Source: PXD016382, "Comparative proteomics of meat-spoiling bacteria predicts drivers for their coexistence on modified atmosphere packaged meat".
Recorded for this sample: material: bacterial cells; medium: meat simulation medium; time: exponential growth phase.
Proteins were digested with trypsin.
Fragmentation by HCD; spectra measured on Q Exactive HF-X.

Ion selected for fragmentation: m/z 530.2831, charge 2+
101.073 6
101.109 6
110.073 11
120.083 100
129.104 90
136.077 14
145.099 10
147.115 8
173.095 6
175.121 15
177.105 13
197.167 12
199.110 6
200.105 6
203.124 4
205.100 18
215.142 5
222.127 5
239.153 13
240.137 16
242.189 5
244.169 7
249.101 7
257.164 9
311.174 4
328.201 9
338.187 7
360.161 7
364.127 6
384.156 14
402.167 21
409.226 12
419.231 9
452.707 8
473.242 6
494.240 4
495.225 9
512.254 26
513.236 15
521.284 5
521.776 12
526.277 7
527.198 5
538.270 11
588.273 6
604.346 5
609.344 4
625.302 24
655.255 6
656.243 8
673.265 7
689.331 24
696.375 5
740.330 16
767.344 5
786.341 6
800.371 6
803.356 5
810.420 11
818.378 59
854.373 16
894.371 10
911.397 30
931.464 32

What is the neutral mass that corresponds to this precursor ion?
1058.552 Da, found by subtracting 1.00728 from the m/z and multiplying the difference by 2.

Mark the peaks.
- 101.109: a1
- 136.077: immonium Y
- 175.121: y1
- 242.189: b2
- 338.187: y2
- 521.776: parent-NH3++
- 689.331: y5
- 800.371: y6-H2O
- 818.378: y6
- 931.464: y7

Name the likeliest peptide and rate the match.
1. KIEYTSYR (high, 99%)
Looks chimeric with: FGNDSEAYR/2 at m/z 529.74, with b2 205.100, y3 409.226, y4 538.270, y5 625.302, y6 740.330, y7 854.373, y8 911.397